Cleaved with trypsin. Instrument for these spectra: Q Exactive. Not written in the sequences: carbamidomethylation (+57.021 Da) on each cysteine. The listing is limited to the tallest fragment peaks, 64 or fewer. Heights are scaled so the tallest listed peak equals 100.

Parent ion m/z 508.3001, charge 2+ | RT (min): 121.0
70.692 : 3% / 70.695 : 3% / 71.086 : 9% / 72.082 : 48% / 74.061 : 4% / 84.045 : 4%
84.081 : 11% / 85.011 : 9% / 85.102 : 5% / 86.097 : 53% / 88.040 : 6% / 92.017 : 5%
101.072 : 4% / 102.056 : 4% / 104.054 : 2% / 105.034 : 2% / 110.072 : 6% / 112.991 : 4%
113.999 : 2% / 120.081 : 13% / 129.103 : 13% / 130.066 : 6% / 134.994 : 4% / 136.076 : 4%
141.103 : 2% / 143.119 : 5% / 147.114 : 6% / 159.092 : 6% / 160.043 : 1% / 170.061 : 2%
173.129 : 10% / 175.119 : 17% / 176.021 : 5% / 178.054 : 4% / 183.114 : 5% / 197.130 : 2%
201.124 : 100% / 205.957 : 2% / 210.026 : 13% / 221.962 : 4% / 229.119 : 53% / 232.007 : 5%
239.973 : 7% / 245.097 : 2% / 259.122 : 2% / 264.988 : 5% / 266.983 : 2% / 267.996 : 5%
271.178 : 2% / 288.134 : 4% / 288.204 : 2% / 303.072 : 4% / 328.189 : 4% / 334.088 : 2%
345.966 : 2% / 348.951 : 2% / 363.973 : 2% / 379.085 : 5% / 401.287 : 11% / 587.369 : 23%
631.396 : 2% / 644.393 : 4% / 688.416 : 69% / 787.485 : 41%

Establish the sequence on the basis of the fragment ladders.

Precursor m/z = 508.3001, charge = 2+, neutral mass = 1014.586 Da.

y series, read from the C-terminus, beginning at water plus a proton (19.018):
y1 175.119: +156.101 = R
y2 288.204: +113.085 = L/I
y3 401.287: +113.083 = L/I
y4 587.369: +186.082 = W
y5 688.416: +101.047 = T
y6 787.485: +99.069 = V
Final y -> MH+: 228.11 = possibly D + L/I, or E + V, or M + P

b ladder, read from the N-terminal end, beginning with a proton (1.007):
b2 229.119: +228.112 = possibly D + L/I, or E + V, or M + P
b3 328.189: +99.070 = V

Reading, N- to C-terminus: [gap 228.112]VTWLLR (unresolved stretches are given as masses). Each L may be isoleucine.

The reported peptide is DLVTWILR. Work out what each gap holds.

Gap 228.112 -> DL (228.111)
Peptide mass: 1014.586 Da (calculated).

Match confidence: firm
Annotation:
175.119: y1
288.204: y2
401.287: y3
587.369: y4
688.416: y5
787.485: y6
229.119: b2
328.189: b3
271.178: y2-NH3
88.040: a1
201.124: a2
288.134: internal TW
72.082: imm V
74.061: imm T
86.097: imm L/I
159.092: imm W